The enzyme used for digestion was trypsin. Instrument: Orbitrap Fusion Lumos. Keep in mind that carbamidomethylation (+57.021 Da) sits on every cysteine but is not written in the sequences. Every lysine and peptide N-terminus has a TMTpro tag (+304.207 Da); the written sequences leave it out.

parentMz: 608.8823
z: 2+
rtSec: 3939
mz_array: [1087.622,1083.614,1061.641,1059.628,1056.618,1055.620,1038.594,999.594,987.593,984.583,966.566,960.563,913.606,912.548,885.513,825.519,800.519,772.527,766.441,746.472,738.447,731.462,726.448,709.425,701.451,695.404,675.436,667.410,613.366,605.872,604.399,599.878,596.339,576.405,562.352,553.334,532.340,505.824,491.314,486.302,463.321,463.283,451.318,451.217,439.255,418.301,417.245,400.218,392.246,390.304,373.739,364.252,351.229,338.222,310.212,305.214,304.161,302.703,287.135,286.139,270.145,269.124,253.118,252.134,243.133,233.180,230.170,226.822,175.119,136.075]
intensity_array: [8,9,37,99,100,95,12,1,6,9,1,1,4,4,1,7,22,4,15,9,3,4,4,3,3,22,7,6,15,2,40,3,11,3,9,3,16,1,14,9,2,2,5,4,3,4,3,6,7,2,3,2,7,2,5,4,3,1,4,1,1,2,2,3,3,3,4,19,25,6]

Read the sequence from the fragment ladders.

A precursor at m/z 608.8823 with charge 2+ means a neutral mass of 1215.750 Da.

y ladder (C-terminus first), start = water + proton (19.018):
y1 175.119: +156.101 = R
y2 304.161: +129.042 = E
y3 417.245: +113.084 = L/I
y5 613.366: +196.121 = possibly P + V (order not shown)
y6 726.448: +113.082 = L/I
y7 825.519: +99.071 = V
Final y -> MH+: 391.24 = S with the terminal +304.21

b series, reading in from the N-terminus, initial value a proton (1.007):
b1 392.246: +391.239 = S with the terminal +304.21
b2 491.314: +99.068 = V
b3 604.399: +113.085 = L/I
b4 701.451: +97.052 = P
b5 800.519: +99.068 = V
b6 913.606: +113.087 = L/I
Remaining mass between the last b ion and MH+ - H2O: 285.14 = possibly E + R, or V + W (order not shown)

Match = SVLPVIER, mass (calc.) = 1215.751 Da. The steps do not tell L from I, so the letters chosen there are not shown by the ladders.

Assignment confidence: 99%
Marked peaks: 175.119 (y1) | 304.161 (y2) | 417.245 (y3) | 613.366 (y5) | 726.448 (y6) | 825.519 (y7) | 392.246 (b1) | 491.314 (b2) | 604.399 (b3) | 701.451 (b4) | 800.519 (b5) | 913.606 (b6) | 287.135 (y2-NH3) | 400.218 (y3-NH3) | 596.339 (y5-NH3) | 709.425 (y6-NH3) | 364.252 (a1) | 463.321 (a2) | 576.405 (a3) | 772.527 (a5) | 599.878 (parent-H2O^2+) | 310.212 (int VLP) | 439.255 (int PVIE) | 305.214 (cleaved tag)